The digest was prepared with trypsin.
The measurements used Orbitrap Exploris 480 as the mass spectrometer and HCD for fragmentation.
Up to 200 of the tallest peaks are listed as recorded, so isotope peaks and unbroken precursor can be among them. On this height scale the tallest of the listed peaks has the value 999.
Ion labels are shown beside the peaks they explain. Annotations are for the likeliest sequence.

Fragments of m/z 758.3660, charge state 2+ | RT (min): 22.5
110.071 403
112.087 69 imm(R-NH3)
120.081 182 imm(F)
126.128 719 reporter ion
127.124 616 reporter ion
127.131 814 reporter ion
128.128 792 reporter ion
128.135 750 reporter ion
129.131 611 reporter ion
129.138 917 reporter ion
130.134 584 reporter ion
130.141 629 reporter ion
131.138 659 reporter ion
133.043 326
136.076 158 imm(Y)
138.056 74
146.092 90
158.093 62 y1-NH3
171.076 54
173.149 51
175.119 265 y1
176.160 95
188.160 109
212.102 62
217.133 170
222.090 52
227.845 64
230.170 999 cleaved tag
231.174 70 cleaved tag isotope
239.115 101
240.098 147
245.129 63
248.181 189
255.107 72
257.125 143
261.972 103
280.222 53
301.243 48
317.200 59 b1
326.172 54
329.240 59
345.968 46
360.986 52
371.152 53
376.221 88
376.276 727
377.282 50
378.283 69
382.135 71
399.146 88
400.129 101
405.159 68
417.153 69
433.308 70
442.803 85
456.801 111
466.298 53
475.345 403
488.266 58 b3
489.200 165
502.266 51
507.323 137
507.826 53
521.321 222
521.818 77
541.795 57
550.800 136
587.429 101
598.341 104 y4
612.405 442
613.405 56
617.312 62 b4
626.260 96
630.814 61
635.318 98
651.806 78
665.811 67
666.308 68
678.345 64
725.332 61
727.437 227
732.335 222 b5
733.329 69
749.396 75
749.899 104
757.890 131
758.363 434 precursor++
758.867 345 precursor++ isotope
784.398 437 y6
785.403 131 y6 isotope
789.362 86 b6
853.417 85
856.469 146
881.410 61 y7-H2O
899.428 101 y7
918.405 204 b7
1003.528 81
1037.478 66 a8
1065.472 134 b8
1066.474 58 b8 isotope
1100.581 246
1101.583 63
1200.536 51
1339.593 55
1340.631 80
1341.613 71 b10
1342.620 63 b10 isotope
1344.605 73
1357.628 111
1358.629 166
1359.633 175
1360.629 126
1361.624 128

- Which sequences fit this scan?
  [+229.1629]-SGNEN[+0.9840]GEFYLR
Match confidence: almost certain

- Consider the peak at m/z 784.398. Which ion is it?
  Identity of m/z 784.398: y6 - the last 6 residues (GEFYLR), charge 1+.

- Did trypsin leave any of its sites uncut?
  The peptide contains none.